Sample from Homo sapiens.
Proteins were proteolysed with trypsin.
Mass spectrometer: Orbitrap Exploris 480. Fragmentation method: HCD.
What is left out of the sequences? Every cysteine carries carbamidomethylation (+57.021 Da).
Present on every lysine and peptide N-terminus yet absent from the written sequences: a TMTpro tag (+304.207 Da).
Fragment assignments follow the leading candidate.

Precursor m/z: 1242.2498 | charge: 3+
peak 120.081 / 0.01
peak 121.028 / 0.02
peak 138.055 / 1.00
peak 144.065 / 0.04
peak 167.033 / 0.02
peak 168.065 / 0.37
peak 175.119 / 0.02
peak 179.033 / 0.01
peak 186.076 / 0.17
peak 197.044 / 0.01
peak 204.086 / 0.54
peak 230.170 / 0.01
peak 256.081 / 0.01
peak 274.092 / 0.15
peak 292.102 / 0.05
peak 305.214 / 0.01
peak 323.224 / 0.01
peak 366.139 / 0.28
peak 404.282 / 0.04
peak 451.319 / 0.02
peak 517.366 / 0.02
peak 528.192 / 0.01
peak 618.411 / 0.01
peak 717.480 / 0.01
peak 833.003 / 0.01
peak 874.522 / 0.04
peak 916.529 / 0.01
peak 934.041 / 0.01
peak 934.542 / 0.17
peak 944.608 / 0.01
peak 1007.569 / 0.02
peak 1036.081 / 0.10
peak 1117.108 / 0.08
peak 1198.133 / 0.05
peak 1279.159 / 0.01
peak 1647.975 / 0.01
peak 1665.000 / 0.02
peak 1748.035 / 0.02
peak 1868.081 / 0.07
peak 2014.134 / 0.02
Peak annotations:
m/z 138.055: oxonium HexNAc fragment
m/z 204.086: oxonium HexNAc
m/z 168.065: oxonium HexNAc-2H2O
m/z 366.139: oxonium HexHexNAc
m/z 186.076: oxonium HexNAc-H2O
m/z 934.542: Y1++
m/z 274.092: oxonium NeuAc-H2O
m/z 1036.081: Y2++
m/z 1117.108: Y3++
m/z 1868.081: Y1
m/z 1198.133: Y4++
m/z 292.102: oxonium NeuAc
m/z 404.282: b(1)
m/z 144.065: oxonium HexNAc fragment
m/z 517.366: b(2)
m/z 1007.569: Y1+Fuc++
m/z 2014.134: Y1+Fuc
m/z 175.119: y(1)
m/z 1665.000: Y0
m/z 528.192: oxonium Hex2HexNAc
m/z 1279.159: Y5++
m/z 833.003: Y0++
m/z 305.214: whole tag
m/z 618.411: b(3)
m/z 120.081: imm F
m/z 944.608: b(6)
m/z 717.480: b(4)
Peptide: VITVQVAN(+2059.73)FTLR [fairly confident]
Chemical formula: C149[13C]7H259N23[15N]2O77; Calculated mass: 3723.7295 Da; Precursor mass error: -0.5 ppm; Share of listed intensity explained: 94%; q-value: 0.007; From protein: IgGFc-binding protein (FCGBP, Q9Y6R7); Precursor neutral mass: 3723.728 Da; Order not fixed by the main ion series: Q5-V6, A7-L11